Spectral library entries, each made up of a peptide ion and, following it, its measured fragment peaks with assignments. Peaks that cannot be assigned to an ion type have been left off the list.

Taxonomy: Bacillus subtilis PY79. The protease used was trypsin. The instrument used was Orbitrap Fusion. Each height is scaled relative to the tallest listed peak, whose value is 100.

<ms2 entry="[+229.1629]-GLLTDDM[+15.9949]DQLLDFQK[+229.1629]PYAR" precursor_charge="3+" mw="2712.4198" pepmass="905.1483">
<mzs>101.071 120.081 136.076 175.119 230.171 287.193 372.282 400.278 485.367 489.248 506.276 513.362 614.411 729.439 748.421 804.465 816.471 844.467 846.504 863.535 927.505 991.597 1042.534 1138.665 1170.592 1253.692 1366.776 1511.798 1805.986</mzs>
<intensities>7 13 17 17 100 14 15 22 6 5 23 27 9 22 6 7 5 35 7 6 8 6 21 57 8 14 17 6 7</intensities>
<label>"imm Q" "imm F" "imm Y" "y1" "intact tag" "b1" "a2" "b2" "a3" "y4-NH3" "y4" "b3" "b4" "b5" "int DFQK[+229.1629]" "y11++" "a6" "b6" "y5-NH3" "y5" "b7-CH4SO" "y6" "b8-CH4SO" "y7" "b9-CH4SO" "y8" "y9" "b12-CH4SO" "y13-CH4SO"</label>
</ms2>
Confidence: very high